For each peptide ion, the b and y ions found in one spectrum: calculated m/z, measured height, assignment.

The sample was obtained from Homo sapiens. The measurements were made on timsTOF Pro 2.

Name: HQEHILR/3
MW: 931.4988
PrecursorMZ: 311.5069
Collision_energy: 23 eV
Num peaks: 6
266.125 39 b2
288.203 82 y2
334.198 35 y5²⁺
395.167 100 b3
401.287 44 y3
538.346 16 y4

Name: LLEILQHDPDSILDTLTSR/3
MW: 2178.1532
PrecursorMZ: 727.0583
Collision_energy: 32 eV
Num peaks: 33
262.151 18 y2
356.218 28 b3
363.199 32 y3
469.302 10 b4
476.283 100 y4
503.282 40 y9²⁺
530.295 9 b9²⁺
577.330 63 y5
582.386 8 b5
587.809 66 b10²⁺
631.325 55 b11²⁺
687.867 19 b12²⁺
692.357 73 y6
710.445 9 b6
735.365 39 y13²⁺
799.394 24 y14²⁺
801.922 17 b14²⁺
805.441 51 y7
855.936 33 y15²⁺
912.479 17 y16²⁺
918.525 39 y8
959.512 10 b17²⁺
962.531 16 b8
977.000 52 y17²⁺
1005.557 40 y9
1033.542 17 y18²⁺
1059.583 22 b9
1120.584 25 y10
1174.610 9 b10
1217.637 10 y11
1261.642 17 b11
1332.664 9 y12
1374.726 39 b12

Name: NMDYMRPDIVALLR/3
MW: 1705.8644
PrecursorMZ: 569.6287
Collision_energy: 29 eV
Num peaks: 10
361.118 39 b3
401.287 92 y3
448.782 80 y8²⁺
472.324 72 y4
526.832 94 y9²⁺
571.393 35 y5
592.353 100 y10²⁺
673.884 73 y11²⁺
731.398 42 y12²⁺
796.918 59 y13²⁺

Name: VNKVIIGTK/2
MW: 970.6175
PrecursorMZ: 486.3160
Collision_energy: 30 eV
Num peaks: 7
418.266 65 y4
441.282 100 b4
531.350 62 y5
554.366 12 b5
630.419 58 y6
758.513 35 y7
872.556 22 y8

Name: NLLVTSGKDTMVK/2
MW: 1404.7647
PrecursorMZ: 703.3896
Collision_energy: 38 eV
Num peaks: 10
341.218 100 b3
440.287 36 b4
478.269 21 y4
593.296 34 y5
721.391 35 y6
778.413 88 y7
865.445 48 y8
966.492 24 y9
1065.561 49 y10
1178.645 39 y11

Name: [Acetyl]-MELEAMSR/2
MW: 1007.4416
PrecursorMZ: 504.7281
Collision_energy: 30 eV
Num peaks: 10
262.151 46 y2
303.101 14 b2
393.191 44 y3
416.185 31 b3
464.229 6 y4
545.228 20 b4
593.271 100 y5
616.265 11 b5
706.355 60 y6
835.398 39 y7